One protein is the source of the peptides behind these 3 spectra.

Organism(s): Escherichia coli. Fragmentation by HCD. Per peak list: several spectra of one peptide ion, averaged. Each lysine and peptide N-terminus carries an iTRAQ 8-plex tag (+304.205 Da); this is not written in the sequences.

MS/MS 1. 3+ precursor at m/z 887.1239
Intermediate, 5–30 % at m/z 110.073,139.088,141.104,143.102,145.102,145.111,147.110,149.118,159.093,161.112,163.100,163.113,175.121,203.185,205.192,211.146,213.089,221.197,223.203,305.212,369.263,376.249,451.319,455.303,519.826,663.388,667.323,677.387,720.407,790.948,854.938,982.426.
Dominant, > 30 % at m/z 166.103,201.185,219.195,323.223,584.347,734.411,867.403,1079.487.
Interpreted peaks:
159.09  imm W
175.12  y1
211.15  internal IP
213.09  internal PD
305.21  cleaved tag
369.26  b1^2
455.30  b3^2
519.83  b4^2
584.35  b5^2
667.32  y6
677.39  b6^2
734.41  b7^2
790.95  b8^2
867.40  y8
982.43  y9
1079.49  y10
Hits:
1. KTAEEWNIPDAEGYANSR	99%

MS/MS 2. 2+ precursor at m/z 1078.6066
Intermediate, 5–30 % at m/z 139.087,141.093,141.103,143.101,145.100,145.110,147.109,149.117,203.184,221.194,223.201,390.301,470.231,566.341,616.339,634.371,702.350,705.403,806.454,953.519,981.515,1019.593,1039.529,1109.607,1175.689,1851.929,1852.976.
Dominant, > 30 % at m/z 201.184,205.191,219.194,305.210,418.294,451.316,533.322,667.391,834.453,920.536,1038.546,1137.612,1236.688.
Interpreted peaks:
305.21  cleaved tag
390.30  a1
418.29  b1
451.32  y1
470.23  internal PGVTD
533.32  b2
566.34  y2
634.37  b3
667.39  y3
705.40  b4
806.45  y5-17
834.45  b5
920.54  y6
953.52  a6
981.52  b6
1019.59  y7
1038.55  b7
1109.61  a8
1137.61  b8
1175.69  y9
1236.69  b9
Hits:
1. LDTAEFGVVPGVTDK	99%

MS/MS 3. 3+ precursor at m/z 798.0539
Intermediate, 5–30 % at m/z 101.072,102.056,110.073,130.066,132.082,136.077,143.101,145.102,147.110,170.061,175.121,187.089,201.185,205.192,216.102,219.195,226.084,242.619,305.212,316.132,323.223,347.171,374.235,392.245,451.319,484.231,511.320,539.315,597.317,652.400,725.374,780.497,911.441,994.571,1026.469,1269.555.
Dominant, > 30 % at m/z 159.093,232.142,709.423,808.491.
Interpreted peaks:
101.07  imm Q
102.06  imm E
110.07  imm H
159.09  imm W
175.12  y1
232.14  y2
242.62  y4^2
305.21  cleaved tag
316.13  internal WE
347.17  y3
392.25  b1
484.23  y4
511.32  a2
539.32  b2
597.32  y5
652.40  b3
709.42  b4
725.37  y6
780.50  a5
808.49  b5
911.44  y8
994.57  b6
1026.47  y9
1269.56  y11
Hits:
1. SFLGVWENEN(+0.98)GEQIHDGR	99%

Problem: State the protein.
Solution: Anaerobic ribonucleoside-triphosphate reductase (nrdD, P28903).

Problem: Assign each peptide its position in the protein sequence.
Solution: KTAEEWNIPDAEGYANSR (245-262), SFLGVWENENGEQIHDGR (386-403), LDTAEFGVVPGVTDK (556-570).

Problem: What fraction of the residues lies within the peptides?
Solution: Covered: 51 of 712 residues = 7%.